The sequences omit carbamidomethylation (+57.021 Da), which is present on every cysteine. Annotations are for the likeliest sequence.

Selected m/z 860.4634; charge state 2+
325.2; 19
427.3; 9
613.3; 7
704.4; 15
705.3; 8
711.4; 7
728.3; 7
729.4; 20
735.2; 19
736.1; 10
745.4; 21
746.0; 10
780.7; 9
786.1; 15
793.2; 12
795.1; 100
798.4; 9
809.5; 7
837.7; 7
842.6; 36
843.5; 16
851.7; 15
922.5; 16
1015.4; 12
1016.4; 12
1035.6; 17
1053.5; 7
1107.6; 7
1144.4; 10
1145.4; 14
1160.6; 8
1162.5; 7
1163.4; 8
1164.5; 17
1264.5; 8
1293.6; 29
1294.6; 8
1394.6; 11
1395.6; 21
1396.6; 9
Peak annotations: 427.3 y_4 | 613.3 b_5 | 745.4 b_13++ | 795.1 b_14++ | 798.4 y_7 | 809.5 b_7 | 851.7 parent-H2O++ | 922.5 b_8 | 1035.6 b_9 | 1107.6 y_10 | 1164.5 b_10 | 1293.6 b_11 | 1294.6 b_11 isotope
Top hit: RDPDEPVLLEEPVVL
Probability correct: 0.99
Modified residues: none
Monoisotopic mass: 1718.9091 Da
Error: +1.8 ppm
Bonds covered: 8 of 14
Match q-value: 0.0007
Protein: Aldo-keto reductase family 1 member A1 (AKR1A1, P14550)
Species: Homo sapiens
Neutral mass: 1718.912 Da
Stretches of unproven order: R1-E5, P6-V7, P12-V13

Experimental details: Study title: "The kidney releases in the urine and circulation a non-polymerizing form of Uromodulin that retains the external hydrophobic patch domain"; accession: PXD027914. Sample: Homo sapiens. Proteins were subjected to digestion with chymotrypsin. Fragmentation | CID. Fragment masses are of low resolution, good to about 0.5 m/z.